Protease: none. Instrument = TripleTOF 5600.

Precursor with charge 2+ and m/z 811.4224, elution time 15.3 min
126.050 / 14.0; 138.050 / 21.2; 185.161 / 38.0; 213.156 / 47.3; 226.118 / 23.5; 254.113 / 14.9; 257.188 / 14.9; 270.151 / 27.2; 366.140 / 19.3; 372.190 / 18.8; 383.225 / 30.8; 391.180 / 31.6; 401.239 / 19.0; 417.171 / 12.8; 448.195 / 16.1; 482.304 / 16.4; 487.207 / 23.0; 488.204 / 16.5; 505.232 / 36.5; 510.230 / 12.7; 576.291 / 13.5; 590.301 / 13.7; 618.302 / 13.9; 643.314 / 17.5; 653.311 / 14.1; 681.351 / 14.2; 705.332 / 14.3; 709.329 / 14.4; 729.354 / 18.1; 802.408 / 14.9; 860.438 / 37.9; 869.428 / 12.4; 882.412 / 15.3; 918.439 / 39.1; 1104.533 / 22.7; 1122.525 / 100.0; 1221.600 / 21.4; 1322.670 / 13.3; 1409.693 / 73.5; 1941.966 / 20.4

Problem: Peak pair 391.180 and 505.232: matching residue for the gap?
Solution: The residue mass of asparagine (N) is 114.043, which matches the gap of 114.052.

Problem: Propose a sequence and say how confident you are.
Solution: IVSTVGFGDQINKED (99%)

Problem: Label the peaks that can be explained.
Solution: 185.161 -> a2, 213.156 -> b2, 372.190 -> int. NKE, 383.225 -> b4-H2O, 391.180 -> y3, 401.239 -> b4, 448.195 -> int. FGDQ, 482.304 -> b5-H2O, 487.207 -> y4-H2O, 488.204 -> y4-NH3, 505.232 -> y4, 618.302 -> y5, 653.311 -> y12-NH3(2+), 705.332 -> y13(2+), 729.354 -> y6-NH3, 802.408 -> parent-H2O(2+), 918.439 -> y8, 1104.533 -> y10-H2O, 1122.525 -> y10, 1221.600 -> y11, 1322.670 -> y12, 1409.693 -> y13

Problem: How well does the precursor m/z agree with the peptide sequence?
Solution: From the calculated m/z, 811.4070, an error of +18.9 ppm follows.

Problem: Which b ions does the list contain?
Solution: b2 and b4.

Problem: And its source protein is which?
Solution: Septin-6 (SEPTIN6, Q14141), residues 99 to 113.